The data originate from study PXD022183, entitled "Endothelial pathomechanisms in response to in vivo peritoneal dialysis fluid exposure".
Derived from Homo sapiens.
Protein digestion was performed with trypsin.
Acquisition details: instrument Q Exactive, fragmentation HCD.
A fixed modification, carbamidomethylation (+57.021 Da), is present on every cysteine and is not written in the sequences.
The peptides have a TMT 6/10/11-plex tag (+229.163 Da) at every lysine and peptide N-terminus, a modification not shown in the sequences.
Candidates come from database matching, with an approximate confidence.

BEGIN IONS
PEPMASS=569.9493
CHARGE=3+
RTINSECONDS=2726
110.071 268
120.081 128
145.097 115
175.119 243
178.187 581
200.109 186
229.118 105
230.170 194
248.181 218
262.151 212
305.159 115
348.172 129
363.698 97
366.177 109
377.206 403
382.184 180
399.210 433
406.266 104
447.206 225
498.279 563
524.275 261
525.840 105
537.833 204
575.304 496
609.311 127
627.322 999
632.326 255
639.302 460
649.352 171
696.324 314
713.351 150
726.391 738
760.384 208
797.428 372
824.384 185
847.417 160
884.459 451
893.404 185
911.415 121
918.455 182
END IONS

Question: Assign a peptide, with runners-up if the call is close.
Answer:
1. M(+15.99)FDGQSAVEVHSR | 99%

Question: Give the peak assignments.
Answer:
110.071 immonium H
120.081 immonium F
175.119 y(1)
200.109 y(3)^2
229.118 int(VE)
230.170 cleaved tag
262.151 y(2)
305.159 y(5)-H2O^2
363.698 y(6)^2
366.177 int(EVH)
377.206 b(1)
382.184 y(3)-NH3
399.210 y(3)
498.279 y(4)
524.275 b(2)
575.304 b(3)-CH4SO
609.311 y(5)-H2O
627.322 y(5)
632.326 b(4)-CH4SO
639.302 b(3)
696.324 b(4)
726.391 y(6)
760.384 b(5)-CH4SO
797.428 y(7)
824.384 b(5)
847.417 b(6)-CH4SO
884.459 y(8)
893.404 b(6)-H2O
911.415 b(6)
918.455 b(7)-CH4SO

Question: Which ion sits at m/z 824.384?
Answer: mz=824.384; ion=b(5); description=the first 5 residues (MFDGQ), charge 1+